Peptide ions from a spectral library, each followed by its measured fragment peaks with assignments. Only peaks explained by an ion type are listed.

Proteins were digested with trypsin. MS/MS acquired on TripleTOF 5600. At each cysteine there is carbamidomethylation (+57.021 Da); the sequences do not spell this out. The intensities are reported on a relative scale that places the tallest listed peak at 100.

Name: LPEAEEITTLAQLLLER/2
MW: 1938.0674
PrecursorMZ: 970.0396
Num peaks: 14
211.148 18 b2
417.243 27 y3
530.332 40 y4
643.418 46 y5
669.297 29 b6
782.384 46 b7
955.589 55 y8
961.041 38 parent-H2O++
1056.645 46 y9
1097.572 44 b10
1157.682 100 y10
1399.816 70 y12
1522.854 20 b14
1528.863 18 y13
Assignment confidence: firm

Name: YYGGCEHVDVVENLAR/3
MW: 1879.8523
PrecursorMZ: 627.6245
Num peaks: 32
110.070 5 immonium H
133.042 2 immonium C(cam)
136.075 41 immonium Y
175.118 3 y1
215.104 1 VD internal
246.155 2 y2
249.098 3 EH-H2O internal
267.107 2 EH internal
275.080 3 GGC internal
299.139 50 a2
314.171 2 VDV internal
327.135 14 b2
343.160 2 VEN internal
352.164 2 HVD internal
359.241 2 y3
384.155 1 b3
456.249 2 y4-NH3
473.284 8 y4
484.158 1 GCEH internal
584.313 2 y5-H2O
602.326 10 y5
701.393 14 y6
800.460 11 y7
898.456 1 y8-NH3
915.482 29 y8
1014.562 16 y9
1151.620 5 y10
1440.684 2 y12
1497.715 6 y13
1536.722 4 y14-H2O
1554.729 100 y14
1717.794 26 y15
Assignment confidence: firm

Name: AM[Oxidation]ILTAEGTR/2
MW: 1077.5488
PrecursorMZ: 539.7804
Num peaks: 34
155.081 6 b2-CH4SO
158.090 3 y1-NH3
175.120 5 y1
199.182 4 IL-CO internal
219.079 50 b2
227.176 3 IL internal
233.132 5 M[Oxidation]I-CO internal
261.125 2 M[Oxidation]I internal
268.167 6 b3-CH4SO
304.169 4 a3
310.214 3 ILT-H2O internal
314.151 2 b3-H2O
316.157 5 y3-NH3
328.223 3 ILT internal
332.164 29 b3
333.189 20 y3
359.157 2 TAEG internal
417.255 3 a4
444.225 2 y4-H2O
445.202 2 y4-NH3
445.248 9 b4
462.229 10 y4
504.256 3 y9++
528.284 2 b5-H2O
530.770 3 parent-H2O++
533.266 24 y5
546.301 3 b5
616.304 4 y6-H2O
617.280 2 y6-NH3
634.315 82 y6
729.390 5 y7-H2O
747.400 91 y7
842.470 5 y8-H2O
860.484 100 y8
Assignment confidence: firm

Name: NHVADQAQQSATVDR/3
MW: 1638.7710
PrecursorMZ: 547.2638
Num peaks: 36
101.071 14 immonium Q
175.117 23 y1
235.083 29 b2-NH3
252.112 40 b2
273.123 11 y2-NH3
290.146 14 y2
333.152 14 b6++
351.179 33 b3
368.666 8 b7++
389.213 22 y3
422.219 23 b4
490.256 30 y4
519.240 7 b5-H2O
531.731 5 b10-NH3++
537.249 30 b5
541.265 7 parent-H2O+++
541.587 10 parent-NH3+++
561.299 37 y5
630.323 11 y6-H2O
637.309 8 a6
648.280 9 b6-NH3
648.331 100 y6
665.302 52 b6
719.309 14 b7-NH3
736.339 48 b7
758.378 8 y7-H2O
759.368 13 y7-NH3
776.394 84 y7
847.371 5 b8-NH3
864.398 15 b8
886.441 7 y8-H2O
887.409 8 y8-NH3
904.445 12 y8
975.433 9 b9-NH3
992.464 14 b9
1079.486 13 b10
Assignment confidence: firm